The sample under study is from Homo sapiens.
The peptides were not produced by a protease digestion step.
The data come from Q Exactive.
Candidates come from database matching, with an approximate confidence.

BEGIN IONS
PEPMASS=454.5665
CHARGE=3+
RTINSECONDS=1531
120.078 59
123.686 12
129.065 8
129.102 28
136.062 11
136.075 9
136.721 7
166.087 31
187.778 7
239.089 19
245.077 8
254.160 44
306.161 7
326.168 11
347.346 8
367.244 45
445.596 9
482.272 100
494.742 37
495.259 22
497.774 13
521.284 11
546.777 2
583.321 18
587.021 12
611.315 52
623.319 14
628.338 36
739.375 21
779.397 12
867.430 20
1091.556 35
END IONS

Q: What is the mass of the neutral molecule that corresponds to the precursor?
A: From (m/z − 1.00728) × 3 we get 1360.678 Da.

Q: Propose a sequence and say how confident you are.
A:
1) RPLDEQQKNSF	near certain, 99%

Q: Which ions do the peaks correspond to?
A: {"166.087": "y1+ +F", "495.259": "y4+ +KNS", "623.319": "y5+ +Q", "254.160": "b2+ +RP", "367.244": "b3+ +L", "482.272": "b4+ +D", "611.315": "b5+ +E", "306.161": "b5++", "739.375": "b6+ +Q", "867.430": "b7+ +Q", "1091.556": "b9-H2O+", "546.777": "b9-NH3++", "583.321": "a5+", "245.077": "int DE", "120.078": "imm(F)"}

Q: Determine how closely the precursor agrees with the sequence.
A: Referenced to the computed m/z of 454.5651, the error is +3.0 ppm.